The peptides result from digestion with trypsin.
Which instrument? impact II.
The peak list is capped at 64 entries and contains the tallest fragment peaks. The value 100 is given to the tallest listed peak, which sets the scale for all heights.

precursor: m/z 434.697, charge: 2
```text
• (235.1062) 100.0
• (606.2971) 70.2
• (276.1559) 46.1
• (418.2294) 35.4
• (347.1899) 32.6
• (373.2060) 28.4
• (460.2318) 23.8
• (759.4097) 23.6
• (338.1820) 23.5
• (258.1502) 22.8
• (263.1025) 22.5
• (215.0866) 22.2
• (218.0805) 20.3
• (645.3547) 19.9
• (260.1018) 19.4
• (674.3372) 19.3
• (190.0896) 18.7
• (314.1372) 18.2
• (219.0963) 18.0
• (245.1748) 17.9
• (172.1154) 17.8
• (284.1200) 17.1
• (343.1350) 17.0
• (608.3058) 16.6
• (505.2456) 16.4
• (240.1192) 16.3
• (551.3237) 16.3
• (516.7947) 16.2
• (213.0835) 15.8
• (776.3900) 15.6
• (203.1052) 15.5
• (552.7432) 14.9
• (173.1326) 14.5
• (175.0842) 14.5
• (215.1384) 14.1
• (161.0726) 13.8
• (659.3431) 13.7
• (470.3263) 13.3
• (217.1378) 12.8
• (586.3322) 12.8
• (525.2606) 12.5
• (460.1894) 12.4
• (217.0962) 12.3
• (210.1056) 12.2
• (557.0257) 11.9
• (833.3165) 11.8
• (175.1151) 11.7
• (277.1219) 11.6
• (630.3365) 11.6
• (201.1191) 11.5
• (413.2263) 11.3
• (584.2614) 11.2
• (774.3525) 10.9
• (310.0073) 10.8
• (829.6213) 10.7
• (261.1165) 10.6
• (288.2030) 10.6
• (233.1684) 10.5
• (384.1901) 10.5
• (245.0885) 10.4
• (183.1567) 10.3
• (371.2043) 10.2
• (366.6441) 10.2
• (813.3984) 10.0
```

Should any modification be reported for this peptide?
No reportable modification.

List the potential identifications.
DFGMAAEK, probability 95%

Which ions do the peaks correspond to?
276.1559 -> y2+ | 347.1899 -> y3+ | 418.2294 -> y4+ | 606.2971 -> y6+ | 263.1025 -> b2+ | 245.0885 -> b2-H2O+ | 235.1062 -> a2+

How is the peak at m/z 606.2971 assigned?
What appears at m/z 606.2971 is y6+, namely the last 6 residues (GMAAEK), charge 1+.

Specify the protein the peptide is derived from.
Propionyl-CoA carboxylase beta chain, mitochondrial (Pccb, P07633), residues 94 to 101.

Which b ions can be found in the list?
b2.

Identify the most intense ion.
For m/z 235.1062, the assignment is a2+: the first 2 residues (DF), charge 1+, minus CO.